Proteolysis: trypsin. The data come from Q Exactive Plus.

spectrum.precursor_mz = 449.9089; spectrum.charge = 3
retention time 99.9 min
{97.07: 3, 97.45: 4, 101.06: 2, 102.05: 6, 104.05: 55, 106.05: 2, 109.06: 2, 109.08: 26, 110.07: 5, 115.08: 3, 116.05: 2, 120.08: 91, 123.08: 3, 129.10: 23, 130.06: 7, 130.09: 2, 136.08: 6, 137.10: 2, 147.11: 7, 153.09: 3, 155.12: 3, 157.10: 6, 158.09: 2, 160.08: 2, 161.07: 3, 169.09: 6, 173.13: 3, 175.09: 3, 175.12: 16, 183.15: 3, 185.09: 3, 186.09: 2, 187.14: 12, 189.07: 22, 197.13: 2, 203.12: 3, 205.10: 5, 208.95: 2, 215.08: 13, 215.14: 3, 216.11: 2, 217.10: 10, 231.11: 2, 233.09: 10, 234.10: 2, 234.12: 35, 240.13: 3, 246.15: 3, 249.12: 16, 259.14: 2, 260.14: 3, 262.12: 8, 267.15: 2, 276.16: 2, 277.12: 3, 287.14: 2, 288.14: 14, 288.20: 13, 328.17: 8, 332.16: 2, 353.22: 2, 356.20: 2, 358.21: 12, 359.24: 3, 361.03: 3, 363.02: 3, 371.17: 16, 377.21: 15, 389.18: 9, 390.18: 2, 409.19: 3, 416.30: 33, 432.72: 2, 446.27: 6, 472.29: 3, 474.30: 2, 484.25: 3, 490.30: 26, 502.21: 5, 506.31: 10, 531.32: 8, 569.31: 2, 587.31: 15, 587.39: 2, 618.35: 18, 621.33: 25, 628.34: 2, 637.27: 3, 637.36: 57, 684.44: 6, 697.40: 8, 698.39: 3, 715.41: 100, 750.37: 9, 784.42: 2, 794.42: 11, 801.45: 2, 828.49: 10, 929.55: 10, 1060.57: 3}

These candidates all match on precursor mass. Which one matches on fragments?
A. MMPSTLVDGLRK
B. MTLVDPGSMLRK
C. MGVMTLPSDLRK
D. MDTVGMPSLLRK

C
For the b and y ions, the match counts are 2 for A, 3 for B, 11 for C and 2 for D.

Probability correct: 0.99
Matched peaks:
y1 147.11
y3 416.30
y4 531.32
y5 618.35
y6 715.41
y6^2 358.21
y7 828.49
y8 929.55
y9 1060.57
b2 189.07
b3 288.14
y1-H2O 129.10
y1-NH3 130.09
y6-H2O 697.40
y6-NH3 698.39
b5-H2O 502.21
a2 161.07
a3 260.14
VMT internal 332.16
GVMT internal 389.18
immonium M 104.05